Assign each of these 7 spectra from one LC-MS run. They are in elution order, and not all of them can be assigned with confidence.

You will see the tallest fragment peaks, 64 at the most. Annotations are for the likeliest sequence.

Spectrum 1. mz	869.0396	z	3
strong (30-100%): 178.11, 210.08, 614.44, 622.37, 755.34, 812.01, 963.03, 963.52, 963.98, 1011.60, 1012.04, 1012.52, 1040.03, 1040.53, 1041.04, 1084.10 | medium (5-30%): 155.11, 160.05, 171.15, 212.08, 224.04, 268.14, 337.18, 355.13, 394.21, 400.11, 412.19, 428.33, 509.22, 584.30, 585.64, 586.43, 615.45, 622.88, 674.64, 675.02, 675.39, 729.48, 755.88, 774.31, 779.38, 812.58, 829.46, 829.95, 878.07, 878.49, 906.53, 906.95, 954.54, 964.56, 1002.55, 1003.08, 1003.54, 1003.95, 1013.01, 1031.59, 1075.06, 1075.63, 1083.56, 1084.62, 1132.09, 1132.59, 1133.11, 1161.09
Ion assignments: 428.33 (y4), 614.44 (y6), 729.48 (y7), 622.37 (y12++), 829.46 (y16++), 878.07 (y17++), 906.53 (y18++), 963.03 (y19++), 1011.60 (y20++), 1040.03 (y21++), 1083.56 (y22++), 1132.09 (y23++), 755.34 (y23+++), 812.01 (y25+++), 584.30 (b7), 155.11 (b2-H2O), 268.14 (b3-H2O), 509.22 (b6-H2O), 412.19 (a5), 615.45 (y6 iso1)
Top hit: GDP[Oxidation]GPSGPP[Oxidation]GPP[Oxidation]GEDGERGDDGEVGPR (0.40)

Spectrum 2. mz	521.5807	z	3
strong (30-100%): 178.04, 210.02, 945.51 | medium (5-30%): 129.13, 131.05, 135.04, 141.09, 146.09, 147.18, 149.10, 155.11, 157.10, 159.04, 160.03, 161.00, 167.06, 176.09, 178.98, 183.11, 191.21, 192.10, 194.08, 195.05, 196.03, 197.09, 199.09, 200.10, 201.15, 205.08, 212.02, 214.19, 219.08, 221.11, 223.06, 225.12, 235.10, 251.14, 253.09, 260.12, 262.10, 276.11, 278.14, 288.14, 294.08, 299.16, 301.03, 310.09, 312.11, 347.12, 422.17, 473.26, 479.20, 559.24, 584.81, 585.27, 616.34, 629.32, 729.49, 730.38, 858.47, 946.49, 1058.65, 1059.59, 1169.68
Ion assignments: 262.10 (y2), 422.17 (y3), 616.34 (y4), 729.49 (y5), 858.47 (y6), 945.51 (y7), 473.26 (y7++), 1058.65 (y8), 629.32 (y10++), 159.04 (b2), 129.13 (y1-H2O), 1169.68 (y9-NH3), 584.81 (y9-H2O++), 141.09 (b2-H2O), 288.14 (b3-H2O), 278.14 (a3), 310.09 (b6++ or y7-H2O+++), 946.49 (y7 iso1), 1059.59 (y8 iso1)
Top hit: GTFAQLSELH[Carbamidomethyl]C[Carbamidomethyl]DK (0.70)

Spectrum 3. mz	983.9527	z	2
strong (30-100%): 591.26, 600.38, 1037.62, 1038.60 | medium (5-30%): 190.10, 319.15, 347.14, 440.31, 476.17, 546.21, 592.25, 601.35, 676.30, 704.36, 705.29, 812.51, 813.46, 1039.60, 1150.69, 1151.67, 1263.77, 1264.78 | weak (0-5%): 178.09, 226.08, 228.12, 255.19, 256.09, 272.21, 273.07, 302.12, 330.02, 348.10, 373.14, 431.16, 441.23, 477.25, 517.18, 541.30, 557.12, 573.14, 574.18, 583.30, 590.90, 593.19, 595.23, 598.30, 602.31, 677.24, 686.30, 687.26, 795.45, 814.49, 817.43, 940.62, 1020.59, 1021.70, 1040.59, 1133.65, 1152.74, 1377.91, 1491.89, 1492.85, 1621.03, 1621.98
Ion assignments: 272.21 (y2), 440.31 (y4), 600.38 (y5), 812.51 (y7), 940.62 (y8), 1037.62 (y9), 1150.69 (y10), 1263.77 (y11), 1491.89 (y13), 1621.03 (y14), 347.14 (b2), 476.17 (b3), 591.26 (b4), 704.36 (b5), 817.43 (b6), 255.19 (y2-NH3), 583.30 (y5-NH3), 795.45 (y7-NH3), 1020.59 (y9-NH3), 573.14 (b4-H2O), 686.30 (b5-H2O), 190.10 (a1), 319.15 (a2), 676.30 (a5), 441.23 (y4 iso1), 477.25 (b3 iso1), 592.25 (b4 iso1), 601.35 (y5 iso1), 705.29 (b5 iso1), 813.46 (y7 iso1), 1021.70 (y9-NH3 iso1), 1038.60 (y9 iso1), 1151.67 (y10 iso1), 1264.78 (y11 iso1), 1492.85 (y13 iso1), 1621.98 (y14 iso1)
Top hit: [Carbamidomethyl]-C[Carbamidomethyl]EEDLLLPQPDC[Carbamidomethyl]PAPR (0.60) or C[Carbamidomethyl]E[Carbamidomethyl]EDLLLPQPDC[Carbamidomethyl]PAPR (0.15)
The site of the modification is ambiguous.

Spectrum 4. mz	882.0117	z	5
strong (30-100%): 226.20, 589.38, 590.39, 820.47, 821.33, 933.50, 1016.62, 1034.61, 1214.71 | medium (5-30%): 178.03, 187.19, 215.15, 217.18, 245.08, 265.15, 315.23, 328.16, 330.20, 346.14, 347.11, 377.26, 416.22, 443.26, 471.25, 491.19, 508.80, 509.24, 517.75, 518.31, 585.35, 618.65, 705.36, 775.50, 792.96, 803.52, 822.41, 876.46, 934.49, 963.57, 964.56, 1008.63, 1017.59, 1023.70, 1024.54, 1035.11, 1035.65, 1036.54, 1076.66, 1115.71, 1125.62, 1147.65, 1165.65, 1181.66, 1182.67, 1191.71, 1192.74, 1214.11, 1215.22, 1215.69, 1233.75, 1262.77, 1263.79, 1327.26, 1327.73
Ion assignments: 377.26 (y3), 589.38 (y5), 803.52 (y7), 963.57 (y8), 1076.66 (y9), 1191.71 (y10), 1165.65 (y20++), 1214.11 (y21++), 471.25 (b3), 705.36 (b5), 820.47 (b6), 933.50 (b7), 517.75 (b8++), 1147.65 (b9), 1016.62 (b8-H2O), 443.26 (a3), 1034.61 (b8 or y18++), 1262.77 (y11 or b10), 590.39 (y5 iso1), 821.33 (b6 iso1), 934.49 (b7 iso1), 1192.74 (y10 iso1)
Top hit: [Carbamidomethyl]-RPC[Carbamidomethyl]FSDLTLDETYVPKPFDGESFTFHADIC[Carbamidomethyl]TLPDTEK (0.40)

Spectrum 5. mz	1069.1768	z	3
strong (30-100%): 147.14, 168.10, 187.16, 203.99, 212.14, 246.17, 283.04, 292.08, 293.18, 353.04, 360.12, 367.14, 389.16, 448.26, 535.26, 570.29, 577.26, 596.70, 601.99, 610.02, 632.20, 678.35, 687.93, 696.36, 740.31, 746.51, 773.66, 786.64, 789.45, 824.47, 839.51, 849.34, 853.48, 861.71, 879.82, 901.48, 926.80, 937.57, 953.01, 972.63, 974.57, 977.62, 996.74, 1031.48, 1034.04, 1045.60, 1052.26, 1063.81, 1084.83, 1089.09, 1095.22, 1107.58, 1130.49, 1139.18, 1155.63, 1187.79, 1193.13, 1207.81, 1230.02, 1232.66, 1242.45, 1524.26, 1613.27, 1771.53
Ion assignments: 147.14 (y1), 246.17 (y2), 448.26 (y4), 577.26 (y5)
Top hit: EVGVDINFPKVEASIQSGAGEGEWEESDVK (0.25)

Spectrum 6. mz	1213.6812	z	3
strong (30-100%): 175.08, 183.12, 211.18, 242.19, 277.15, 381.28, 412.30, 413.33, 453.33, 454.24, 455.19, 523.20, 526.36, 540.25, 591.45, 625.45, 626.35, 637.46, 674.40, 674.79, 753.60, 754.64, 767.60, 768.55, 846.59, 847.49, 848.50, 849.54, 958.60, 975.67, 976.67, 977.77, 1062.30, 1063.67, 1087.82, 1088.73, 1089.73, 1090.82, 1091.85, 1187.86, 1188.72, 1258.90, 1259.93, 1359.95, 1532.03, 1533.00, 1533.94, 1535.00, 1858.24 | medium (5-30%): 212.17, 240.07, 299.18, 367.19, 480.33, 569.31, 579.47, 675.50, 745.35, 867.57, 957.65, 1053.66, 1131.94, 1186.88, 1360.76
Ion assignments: 413.33 (b4), 1053.66 (b11), 957.65 (b27-H2O+++)
Top hit: LLDAQLATGGIVDPRLGFHLPLEVAYQRGYLNK with an M+1 precursor (0.25) or LGLQLVELPPEESLPLGPLLGDTAVIQGDTALITR (0.20) or LLDAQLATGGIVDPRLGFHLPLEVAYQRGYLN[Deamidated]K (0.10)

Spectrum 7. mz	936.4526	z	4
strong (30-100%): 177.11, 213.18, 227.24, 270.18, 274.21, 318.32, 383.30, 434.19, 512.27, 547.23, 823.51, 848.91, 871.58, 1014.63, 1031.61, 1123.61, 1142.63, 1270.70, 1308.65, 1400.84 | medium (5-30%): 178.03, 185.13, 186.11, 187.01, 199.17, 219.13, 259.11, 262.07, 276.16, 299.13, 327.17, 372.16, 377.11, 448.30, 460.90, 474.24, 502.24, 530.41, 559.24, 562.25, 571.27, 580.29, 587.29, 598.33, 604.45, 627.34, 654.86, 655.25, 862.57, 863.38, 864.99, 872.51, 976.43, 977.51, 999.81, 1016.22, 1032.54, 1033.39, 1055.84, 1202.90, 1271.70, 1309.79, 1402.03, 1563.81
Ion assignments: 383.30 (y3), 512.27 (y4), 627.34 (y5), 871.58 (y7), 1031.61 (y8), 580.29 (y9++), 1400.84 (y11), 1563.81 (y12), 1055.84 (y17++), 1142.63 (y29+++), 434.19 (b3), 547.23 (b4), 274.21 (b4++), 604.45 (b5), 862.57 (b7), 976.43 (b8), 1123.61 (b9), 1308.65 (b11), 530.41 (b4-NH3), 587.29 (b5-NH3), 864.99 (b15-H2O++), 177.11 (a1), 872.51 (y7 iso1), 1032.54 (y8 iso1), 1309.79 (b11 iso1), 1402.03 (y11 iso1)
Top hit: [Carbamidomethyl]-FNDLGEENFQGLVLIAFSQYLQQC[Carbamidomethyl]PFDEHVK (0.60) or FND[Carbamidomethyl]LGEENFQGLVLIAFSQYLQQC[Carbamidomethyl]PFDEHVK (0.10)
The site of the modification is ambiguous.

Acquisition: Digestion of the proteins employed trypsin. The data were collected using HCD fragmentation. Fragment masses are of low resolution, good to about 0.5 m/z.